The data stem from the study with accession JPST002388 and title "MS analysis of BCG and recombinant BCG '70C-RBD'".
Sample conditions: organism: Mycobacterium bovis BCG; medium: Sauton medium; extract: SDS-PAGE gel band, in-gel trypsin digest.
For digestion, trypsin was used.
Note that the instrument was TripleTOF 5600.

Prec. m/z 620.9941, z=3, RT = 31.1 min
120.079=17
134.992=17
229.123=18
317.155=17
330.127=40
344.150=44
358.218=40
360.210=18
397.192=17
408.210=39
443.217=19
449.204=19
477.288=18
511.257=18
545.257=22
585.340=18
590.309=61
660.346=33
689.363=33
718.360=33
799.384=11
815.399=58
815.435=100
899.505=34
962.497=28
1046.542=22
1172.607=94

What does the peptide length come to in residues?
Residues: 17.

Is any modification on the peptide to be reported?
No, there is none to report.

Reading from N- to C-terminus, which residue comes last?
Arginine [R].

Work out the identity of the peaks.
mz,ion
120.079,immonium F
229.123,b2
344.150,b3
358.218,int(FPL)
408.210,y8^2
443.217,b4
590.309,y6
660.346,y12^2
689.363,b6
718.360,y7
815.435,y8
899.505,b8
962.497,y9
1046.542,b9
1172.607,y11

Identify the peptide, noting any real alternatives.
* LDDVVFPLFPQGGGFPR [0.99]

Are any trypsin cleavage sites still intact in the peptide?
No site was missed.

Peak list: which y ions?
y6, y7, y8, y9, y11 and y12.